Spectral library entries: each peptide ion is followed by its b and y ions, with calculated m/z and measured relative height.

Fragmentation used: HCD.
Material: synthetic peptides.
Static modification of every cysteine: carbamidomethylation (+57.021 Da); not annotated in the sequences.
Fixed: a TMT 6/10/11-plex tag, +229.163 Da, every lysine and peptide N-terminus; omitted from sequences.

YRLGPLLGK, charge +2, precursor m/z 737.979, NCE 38
376.276, 700 [y1]
393.234, 360 [b1]
433.297, 1000 [y2]
465.292, 60 [b6++]
521.834, 80 [b7++]
541.866, 160 [y8++]
546.381, 480 [y3]
549.335, 770 [b2]
550.345, 130 [b8++]
662.419, 180 [b3]
719.440, 210 [b4]
756.518, 480 [y5]
813.540, 830 [y6]
816.493, 50 [b5]
926.624, 590 [y7]
929.577, 130 [b6]
1042.661, 110 [b7]
1099.682, 180 [b8]

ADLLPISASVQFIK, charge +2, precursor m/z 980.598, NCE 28
301.207, 80 [b1]
376.276, 210 [y1]
416.234, 290 [b2]
489.360, 70 [y2]
529.318, 270 [b3]
636.428, 110 [y3]
642.402, 1000 [b4]
764.487, 80 [y4]
852.539, 70 [b6]
939.571, 70 [b7]
950.587, 90 [y6]
1010.608, 50 [b8]
1021.624, 50 [y7]
1108.656, 90 [y8]
1196.709, 50 [b10]
1318.793, 710 [y10]
1324.767, 50 [b11]
1431.877, 90 [y11]
1471.836, 50 [b12]
1544.961, 90 [y12]

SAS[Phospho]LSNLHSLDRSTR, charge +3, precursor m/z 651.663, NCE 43
175.119, 1000 [y1]
260.154, 490 [y4++]
276.167, 110 [y2]
317.202, 300 [b1]
363.199, 360 [y3]
374.209, 40 [y6++]
388.239, 270 [b2]
417.725, 50 [y7++]
486.254, 190 [y8++]
519.300, 240 [y4]
542.797, 80 [y9++]
599.818, 70 [y10++]
634.327, 90 [y5]
643.334, 50 [y11++]
660.332, 70 [b10++]
699.876, 50 [y12++]
747.411, 50 [y6]
834.443, 60 [y7]
971.502, 40 [y8]

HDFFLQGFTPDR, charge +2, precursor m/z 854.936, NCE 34
175.119, 1000 [y1]
367.229, 467 [b1]
387.199, 267 [y3]
482.256, 867 [b2]
537.782, 133 [b7++]
629.324, 267 [b3]
692.336, 200 [y6]
776.393, 400 [b4]
820.395, 200 [y7]
889.477, 267 [b5]
933.479, 200 [y8]
1017.536, 533 [b6]
1080.547, 200 [y9]
1221.625, 200 [b8]
1227.616, 667 [y10]
1322.673, 67 [b9]
1342.643, 467 [y11]
1534.753, 200 [b11]

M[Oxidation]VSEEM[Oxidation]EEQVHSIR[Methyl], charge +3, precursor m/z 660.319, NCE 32
189.135, 510 [y1]
263.658, 320 [y4++]
302.219, 110 [y2]
377.222, 100 [y6++]
389.251, 480 [y3]
441.743, 240 [y7++]
476.274, 200 [b2]
506.265, 130 [y8++]
526.310, 1000 [y4]
563.306, 150 [b3]
579.782, 110 [y9++]
625.378, 530 [y5]
644.304, 150 [y10++]
692.349, 330 [b4]
753.437, 550 [y6]
821.391, 590 [b5]
839.369, 120 [b12++]
882.479, 370 [y7]
968.427, 150 [b6]
1011.522, 170 [y8]
1226.512, 120 [b8]